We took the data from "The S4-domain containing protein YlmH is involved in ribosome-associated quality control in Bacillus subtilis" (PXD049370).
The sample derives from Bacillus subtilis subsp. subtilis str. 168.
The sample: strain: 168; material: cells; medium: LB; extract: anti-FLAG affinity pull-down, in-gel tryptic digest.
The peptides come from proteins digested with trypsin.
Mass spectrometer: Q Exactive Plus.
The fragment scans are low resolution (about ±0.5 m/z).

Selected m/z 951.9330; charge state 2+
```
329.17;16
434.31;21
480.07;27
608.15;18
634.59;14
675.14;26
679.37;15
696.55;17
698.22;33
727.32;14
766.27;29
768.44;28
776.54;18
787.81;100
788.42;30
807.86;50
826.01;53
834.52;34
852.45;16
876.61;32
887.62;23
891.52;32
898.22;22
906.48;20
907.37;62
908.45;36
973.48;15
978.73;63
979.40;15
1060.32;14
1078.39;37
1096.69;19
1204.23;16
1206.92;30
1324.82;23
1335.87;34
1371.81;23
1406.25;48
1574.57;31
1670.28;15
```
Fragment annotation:
329.17  b3
434.31  y4
480.07  b5-17
679.37  b7-17
787.81  y15^2
852.45  y16^2
906.48  b9-18
907.37  b9-17
908.45  b9-17 13C
979.40  y9
1060.32  y10-18
1078.39  y10
1406.25  y13
1574.57  y15
Best hit: QAEPAAQEVSEEAQ(deam)SEAK (confidence 70%) or QAEPAAQ(deam)EVSEEAQSEAK (confidence 20%)
Localization is not certain.
Organism: Bacillus subtilis
Neutral mass: 1901.851 Da